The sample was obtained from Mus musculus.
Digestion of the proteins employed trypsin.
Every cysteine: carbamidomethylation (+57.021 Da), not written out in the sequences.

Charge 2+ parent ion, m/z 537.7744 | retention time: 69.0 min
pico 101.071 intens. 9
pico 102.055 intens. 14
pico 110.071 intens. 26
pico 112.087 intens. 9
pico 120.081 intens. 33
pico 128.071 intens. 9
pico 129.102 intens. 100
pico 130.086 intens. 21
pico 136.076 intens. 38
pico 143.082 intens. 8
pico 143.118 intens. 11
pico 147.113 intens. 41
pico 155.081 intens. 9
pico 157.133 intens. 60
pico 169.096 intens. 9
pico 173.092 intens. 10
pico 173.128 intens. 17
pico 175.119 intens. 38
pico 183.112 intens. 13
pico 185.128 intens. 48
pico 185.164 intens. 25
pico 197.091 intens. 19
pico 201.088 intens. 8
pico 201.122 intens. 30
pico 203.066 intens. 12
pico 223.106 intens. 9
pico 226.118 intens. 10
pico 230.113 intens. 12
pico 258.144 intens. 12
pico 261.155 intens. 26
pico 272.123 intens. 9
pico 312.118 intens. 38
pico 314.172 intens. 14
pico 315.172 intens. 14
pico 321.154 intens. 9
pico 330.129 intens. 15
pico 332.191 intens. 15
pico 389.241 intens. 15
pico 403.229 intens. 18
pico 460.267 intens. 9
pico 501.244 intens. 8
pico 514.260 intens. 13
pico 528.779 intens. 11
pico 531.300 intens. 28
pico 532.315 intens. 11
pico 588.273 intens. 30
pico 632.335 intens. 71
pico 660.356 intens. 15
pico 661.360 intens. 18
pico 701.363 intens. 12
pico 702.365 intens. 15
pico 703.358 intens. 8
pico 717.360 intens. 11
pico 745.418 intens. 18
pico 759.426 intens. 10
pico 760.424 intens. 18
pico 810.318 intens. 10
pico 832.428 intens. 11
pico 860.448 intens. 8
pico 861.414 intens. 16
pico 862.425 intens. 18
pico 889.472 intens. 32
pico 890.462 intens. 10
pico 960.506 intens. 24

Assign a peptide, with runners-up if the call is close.
[Formyl]-VSDLTQAANK (confidence 90%)

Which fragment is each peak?
imm(Q) = 101.071 | b1 = 128.071 | y1-H2O = 129.102 | y1-NH3 = 130.086 | y1 = 147.113 | b2-H2O = 197.091 | y2 = 261.155 | b3-H2O = 312.118 | b3 = 330.129 | y3 = 332.191 | y4 = 403.229 | y5-NH3 = 514.260 | y6 = 632.335 | y7 = 745.418 | y8 = 860.448